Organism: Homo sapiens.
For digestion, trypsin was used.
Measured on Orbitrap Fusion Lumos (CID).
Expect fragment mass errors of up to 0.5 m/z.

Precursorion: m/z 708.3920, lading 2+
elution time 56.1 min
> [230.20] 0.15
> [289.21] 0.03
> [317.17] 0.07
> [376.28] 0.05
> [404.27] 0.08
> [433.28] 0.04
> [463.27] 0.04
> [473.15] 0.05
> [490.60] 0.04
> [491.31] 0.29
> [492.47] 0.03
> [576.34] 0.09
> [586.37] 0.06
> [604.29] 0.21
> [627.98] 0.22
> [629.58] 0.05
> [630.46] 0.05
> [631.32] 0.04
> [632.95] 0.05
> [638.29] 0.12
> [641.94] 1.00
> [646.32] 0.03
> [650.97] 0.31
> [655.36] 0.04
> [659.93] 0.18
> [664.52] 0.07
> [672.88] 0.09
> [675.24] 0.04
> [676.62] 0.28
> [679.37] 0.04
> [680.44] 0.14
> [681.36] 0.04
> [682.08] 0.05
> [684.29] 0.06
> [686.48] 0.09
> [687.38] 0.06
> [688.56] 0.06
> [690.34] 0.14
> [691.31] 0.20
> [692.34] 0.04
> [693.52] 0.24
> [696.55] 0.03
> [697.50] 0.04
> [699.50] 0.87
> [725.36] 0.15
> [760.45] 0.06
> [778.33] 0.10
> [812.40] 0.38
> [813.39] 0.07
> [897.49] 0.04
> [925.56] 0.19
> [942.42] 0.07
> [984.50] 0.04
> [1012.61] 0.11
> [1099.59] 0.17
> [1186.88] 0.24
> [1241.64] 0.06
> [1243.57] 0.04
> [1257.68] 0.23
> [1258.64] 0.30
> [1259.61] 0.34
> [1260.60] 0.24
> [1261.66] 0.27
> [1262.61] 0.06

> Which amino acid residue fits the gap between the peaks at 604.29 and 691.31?
The step is 87.02; serine (S) has residue mass 87.03 and matches it.

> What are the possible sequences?
(tmt)-SSSISSFK(tmt)D
Probability: 0.99

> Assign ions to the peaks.
638.29 is y3+, 725.36 is y4+, 812.40 is y5+, 925.56 is y6+, 1012.61 is y7+, 1099.59 is y8+, 317.17 is b1+, 404.27 is b2+, 604.29 is b4+, 691.31 is b5+, 778.33 is b6+, 641.94 is b8++, 586.37 is b4-H2O+, 760.45 is b6-H2O+, 289.21 is a1+, 376.28 is a2+, 576.34 is a4+, 897.49 is a7+, 491.31 is y2+ or b3+, 699.50 is precursor-H2O++, 692.34 is b5+ isotope, 813.39 is y5+ isotope

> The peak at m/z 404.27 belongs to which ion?
m/z 404.27, ion b2+, the first 2 residues (SS), charge 1+.